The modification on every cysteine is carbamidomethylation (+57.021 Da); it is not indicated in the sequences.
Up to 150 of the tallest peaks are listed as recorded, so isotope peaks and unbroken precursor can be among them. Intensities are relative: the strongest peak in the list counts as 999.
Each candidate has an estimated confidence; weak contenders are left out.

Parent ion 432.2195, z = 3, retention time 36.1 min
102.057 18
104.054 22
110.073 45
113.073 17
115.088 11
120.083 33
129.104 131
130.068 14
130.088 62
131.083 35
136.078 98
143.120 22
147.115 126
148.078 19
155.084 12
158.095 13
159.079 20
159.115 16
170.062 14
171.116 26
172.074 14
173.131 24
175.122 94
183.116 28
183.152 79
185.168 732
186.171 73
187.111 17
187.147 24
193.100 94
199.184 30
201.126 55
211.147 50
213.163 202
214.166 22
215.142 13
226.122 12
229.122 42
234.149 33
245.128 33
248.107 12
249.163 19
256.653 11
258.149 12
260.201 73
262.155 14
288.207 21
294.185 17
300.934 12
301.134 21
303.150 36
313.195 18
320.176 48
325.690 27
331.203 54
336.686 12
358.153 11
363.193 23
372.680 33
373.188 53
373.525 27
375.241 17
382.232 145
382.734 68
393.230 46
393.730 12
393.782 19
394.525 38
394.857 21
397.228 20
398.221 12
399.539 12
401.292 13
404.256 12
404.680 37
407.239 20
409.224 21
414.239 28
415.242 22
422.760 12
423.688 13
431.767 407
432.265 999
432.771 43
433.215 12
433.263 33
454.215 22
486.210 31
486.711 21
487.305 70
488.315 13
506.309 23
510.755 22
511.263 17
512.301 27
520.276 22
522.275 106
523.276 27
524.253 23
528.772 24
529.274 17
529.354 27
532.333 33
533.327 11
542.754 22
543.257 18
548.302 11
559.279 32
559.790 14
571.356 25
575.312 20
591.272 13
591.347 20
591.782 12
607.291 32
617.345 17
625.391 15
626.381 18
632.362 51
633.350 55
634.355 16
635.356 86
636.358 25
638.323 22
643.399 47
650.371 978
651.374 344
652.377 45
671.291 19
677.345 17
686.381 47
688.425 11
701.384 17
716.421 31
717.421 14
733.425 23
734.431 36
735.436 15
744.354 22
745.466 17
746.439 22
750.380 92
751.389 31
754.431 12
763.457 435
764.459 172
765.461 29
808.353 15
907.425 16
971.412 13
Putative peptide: LPLYHM[Oxidation]DAYR
ID confidence: 0.90
Other contenders: nothing close
Calculated mass: 1293.6176 Da
Precursor error: +14.7 ppm
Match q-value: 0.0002
Protein: tRNA threonylcarbamoyladenosine biosynthesis protein TsaE (tsaE, A0A1D2K4Q0)
Position in protein: 71-80
Precursor neutral mass: 1293.637 Da
Order not fixed by the main ion series: A8-Y9
Annotation: immonium M = 104.054, immonium H = 110.073, immonium Y = 136.078, y1-NH3 = 158.095, y1 = 175.122, a2 = 183.152, b2 = 211.147, y2-H2O = 320.176, y6-CH4SO 2+ = 372.680, y9 3+ = 394.525, y9 3+ M+1 = 394.857, y6 2+ = 404.680, y3 = 409.224, y7-CH4SO 2+ = 454.215, y7 2+ = 486.210, y7 2+ M+1 = 486.711, y8-CH4SO 2+ = 510.755, y4 = 524.253, y8 2+ = 542.754, y8 2+ M+1 = 543.257, y5-CH4SO = 607.291, y5 = 671.291, y6-CH4SO = 744.354, y6 = 808.353, y7 = 971.412

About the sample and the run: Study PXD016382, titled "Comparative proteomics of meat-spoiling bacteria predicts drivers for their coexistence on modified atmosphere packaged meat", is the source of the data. Sample conditions: material: bacterial cells; medium: meat simulation medium; time: exponential growth phase. Proteins were proteolysed with trypsin. Fragmentation by HCD; spectra measured on Q Exactive HF-X.